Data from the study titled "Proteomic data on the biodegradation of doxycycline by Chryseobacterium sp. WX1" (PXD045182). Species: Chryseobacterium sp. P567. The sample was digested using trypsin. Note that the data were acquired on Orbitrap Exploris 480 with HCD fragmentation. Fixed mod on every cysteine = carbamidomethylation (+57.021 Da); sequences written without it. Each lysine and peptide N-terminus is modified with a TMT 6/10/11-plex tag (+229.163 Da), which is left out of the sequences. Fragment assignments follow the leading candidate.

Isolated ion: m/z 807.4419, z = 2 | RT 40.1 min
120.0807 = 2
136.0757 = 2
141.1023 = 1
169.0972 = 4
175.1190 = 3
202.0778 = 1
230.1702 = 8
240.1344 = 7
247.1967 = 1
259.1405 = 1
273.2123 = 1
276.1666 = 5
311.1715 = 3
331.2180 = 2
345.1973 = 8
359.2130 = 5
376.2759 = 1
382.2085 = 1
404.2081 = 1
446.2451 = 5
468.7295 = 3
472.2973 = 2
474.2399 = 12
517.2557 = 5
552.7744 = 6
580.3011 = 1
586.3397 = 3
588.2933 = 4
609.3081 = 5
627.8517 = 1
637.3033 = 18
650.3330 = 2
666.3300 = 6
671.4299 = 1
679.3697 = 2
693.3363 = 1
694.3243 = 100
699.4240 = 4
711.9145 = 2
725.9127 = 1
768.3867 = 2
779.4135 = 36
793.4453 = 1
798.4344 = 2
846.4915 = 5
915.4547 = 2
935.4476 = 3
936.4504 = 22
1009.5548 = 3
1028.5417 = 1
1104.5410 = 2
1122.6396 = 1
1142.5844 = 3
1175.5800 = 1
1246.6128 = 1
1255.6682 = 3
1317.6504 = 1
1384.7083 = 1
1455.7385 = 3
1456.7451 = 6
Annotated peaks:
y1: 175.1190
y2: 276.1666
y6: 768.3867
y7: 915.4547
y8: 1028.5417
y9: 1142.5844
y10: 1255.6682
b1: 359.2130
b2: 472.2973
b3: 586.3397
b4: 699.4240
b5: 846.4915
b6: 1009.5548
b7: 1122.6396
y2-NH3: 259.1405
y5-NH3: 588.2933
a1: 331.2180
a4: 671.4299
precursor-H2O²⁺: 798.4344
immonium F: 120.0807
immonium Y: 136.0757
tag ion: 230.1702
Candidates:
1. EINLFYLSETR (prob. 99%)
Precursor error: +1.8 ppm